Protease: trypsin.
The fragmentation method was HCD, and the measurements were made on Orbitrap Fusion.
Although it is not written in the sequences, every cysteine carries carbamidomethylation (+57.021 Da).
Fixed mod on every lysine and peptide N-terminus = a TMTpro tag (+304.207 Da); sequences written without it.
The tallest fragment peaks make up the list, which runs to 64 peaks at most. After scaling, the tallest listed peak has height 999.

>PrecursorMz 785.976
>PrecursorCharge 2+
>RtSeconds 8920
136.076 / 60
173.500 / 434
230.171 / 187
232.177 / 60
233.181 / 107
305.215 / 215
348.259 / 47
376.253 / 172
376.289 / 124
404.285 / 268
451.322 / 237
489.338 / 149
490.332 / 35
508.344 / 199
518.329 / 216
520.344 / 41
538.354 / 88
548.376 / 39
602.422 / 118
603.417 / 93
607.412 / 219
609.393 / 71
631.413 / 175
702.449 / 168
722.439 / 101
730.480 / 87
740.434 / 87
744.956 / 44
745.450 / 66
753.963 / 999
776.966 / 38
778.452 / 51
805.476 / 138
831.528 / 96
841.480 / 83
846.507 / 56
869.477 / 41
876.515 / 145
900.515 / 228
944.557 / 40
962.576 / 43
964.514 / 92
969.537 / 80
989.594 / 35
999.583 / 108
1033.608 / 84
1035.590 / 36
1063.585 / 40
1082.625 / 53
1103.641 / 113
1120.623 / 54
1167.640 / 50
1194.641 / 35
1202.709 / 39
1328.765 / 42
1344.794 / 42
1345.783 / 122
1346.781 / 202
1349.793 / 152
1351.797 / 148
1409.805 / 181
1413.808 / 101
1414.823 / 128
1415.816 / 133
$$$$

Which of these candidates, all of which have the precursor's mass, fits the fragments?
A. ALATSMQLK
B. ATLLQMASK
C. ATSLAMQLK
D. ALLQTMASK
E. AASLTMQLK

D (ALLQTMASK). In terms of matched b and y ions, the counts are 5 for A, 9 for B, 3 for C, 14 for D and 3 for E.

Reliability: 99%
Annotation:
- 451.322: y(1)
- 538.354: y(2)
- 609.393: y(3)
- 740.434: y(4)
- 841.480: y(5)
- 969.537: y(6)
- 1082.625: y(7)
- 376.253: b(1)
- 489.338: b(2)
- 602.422: b(3)
- 730.480: b(4)
- 831.528: b(5)
- 962.576: b(6)
- 1033.608: b(7)
- 520.344: y(2)-H2O
- 944.557: b(6)-H2O
- 348.259: a(1)
- 305.215: cleaved tag
Probable co-eluting peptide: VNLAM(ox)DVGK, charge 2, m/z 785.96; its peaks: y(2) 508.344, b(2) 518.329, y(3) 607.412, b(3) 631.413, b(4) 702.449, y(4) 722.439, y(5) 869.477, b(6) 964.514, b(7) 1063.585, y(8) 1167.640